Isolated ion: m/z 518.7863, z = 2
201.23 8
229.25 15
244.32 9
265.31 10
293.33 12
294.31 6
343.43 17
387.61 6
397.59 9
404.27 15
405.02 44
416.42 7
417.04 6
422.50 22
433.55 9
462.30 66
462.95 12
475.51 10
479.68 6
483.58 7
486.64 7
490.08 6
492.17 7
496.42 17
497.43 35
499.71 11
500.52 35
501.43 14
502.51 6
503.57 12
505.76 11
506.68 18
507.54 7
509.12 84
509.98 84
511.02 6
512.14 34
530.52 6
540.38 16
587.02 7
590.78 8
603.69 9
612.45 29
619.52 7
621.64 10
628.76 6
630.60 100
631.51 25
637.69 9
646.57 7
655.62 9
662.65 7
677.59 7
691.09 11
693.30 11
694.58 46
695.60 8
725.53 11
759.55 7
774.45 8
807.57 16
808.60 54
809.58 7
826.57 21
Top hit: LPTIDPNTR(+10.01)
Reliability: near certain
Mods: a heavy SILAC label on R9
Calculated mass: 1035.5588 Da
Share of listed intensity explained: 23%
Bond coverage: 5 of 8
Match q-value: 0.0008
From protein: GTP-binding protein 4 (GTPBP4, Q9BZE4)
Protein positions: 161-169
Species: Homo sapiens
Measured neutral mass: 1035.558 Da
Residues whose order the peaks leave open: P6-R9
Fragment assignments:
| m/z | ion |
|---|---|
| 462.30 | y8++ |
| 497.43 | y4 |
| 509.98 | precursor-H2O++ |
| 540.38 | b5 |
| 612.45 | y5 |
| 619.52 | b6-H2O |
| 725.53 | y6 |
| 826.57 | y7 |

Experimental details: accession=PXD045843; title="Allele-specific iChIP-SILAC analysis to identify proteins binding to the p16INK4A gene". Organism: Homo sapiens. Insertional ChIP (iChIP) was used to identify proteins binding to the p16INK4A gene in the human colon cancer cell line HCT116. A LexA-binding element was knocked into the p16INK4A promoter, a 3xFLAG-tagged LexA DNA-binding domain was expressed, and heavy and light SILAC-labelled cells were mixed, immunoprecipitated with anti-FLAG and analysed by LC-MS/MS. Sample conditions: strain: HCT116; material: cells; treatment: anti-FLAG immunoprecipitation (iChIP of p16INK4A locus). Protease used: trypsin. The measurements used LTQ Orbitrap Velos as the mass spectrometer and CID for fragmentation. Low-resolution MS/MS; allow 0.5 m/z on fragment masses.